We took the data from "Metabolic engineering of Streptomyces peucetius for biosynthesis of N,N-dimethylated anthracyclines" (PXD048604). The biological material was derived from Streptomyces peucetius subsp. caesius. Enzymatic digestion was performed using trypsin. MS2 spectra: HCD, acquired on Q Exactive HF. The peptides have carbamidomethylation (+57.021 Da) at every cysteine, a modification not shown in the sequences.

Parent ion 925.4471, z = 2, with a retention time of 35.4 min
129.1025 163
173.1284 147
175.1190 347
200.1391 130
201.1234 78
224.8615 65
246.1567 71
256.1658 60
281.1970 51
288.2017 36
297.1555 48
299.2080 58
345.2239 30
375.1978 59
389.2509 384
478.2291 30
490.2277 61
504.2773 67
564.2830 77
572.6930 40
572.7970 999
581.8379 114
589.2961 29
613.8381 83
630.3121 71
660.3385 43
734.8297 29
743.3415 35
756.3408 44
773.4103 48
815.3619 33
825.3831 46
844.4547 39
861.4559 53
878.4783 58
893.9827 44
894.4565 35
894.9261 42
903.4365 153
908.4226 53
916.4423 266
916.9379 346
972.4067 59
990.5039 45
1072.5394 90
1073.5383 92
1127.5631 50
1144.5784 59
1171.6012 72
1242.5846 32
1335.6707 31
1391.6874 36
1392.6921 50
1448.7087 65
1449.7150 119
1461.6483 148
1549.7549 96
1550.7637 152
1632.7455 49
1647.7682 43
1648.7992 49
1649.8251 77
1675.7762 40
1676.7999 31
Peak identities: 173.1284: a2; 175.1190: y1; 201.1234: b2; 288.2017: y2; 389.2509: y3; 490.2277: internal-VFNE; 504.2773: y4; 564.2830: y9-NH3²⁺; 572.7970: y9²⁺; 630.3121: y10²⁺; 743.3415: y12-NH3²⁺; 825.3831: y13²⁺; 861.4559: y7-NH3; 878.4783: y7; 916.4423: precursor-H2O²⁺; 916.9379: precursor-NH3²⁺; 972.4067: b8; 990.5039: y8-NH3; 1127.5631: y9-NH3; 1144.5784: y9; 1242.5846: y10-NH3; 1461.6483: b12; 1632.7455: y13-NH3; 1647.7682: a14; 1675.7762: b14
ID: TVFNEDHEAFRDTIR - very strong
PTMs: none; Molecular formula: C80H120N24O27; Monoisotopic mass: 1848.8755 Da; Precursor error: +2.3 ppm; Protein match: Acyl-CoA dehydrogenase family protein (OGH68_12605, A0ABY6I8C4); Residues: 4-18; Species: Streptomyces peucetius; Residues the ladder does not order: T1-V2, F3-E5, H7-E8, A9-R11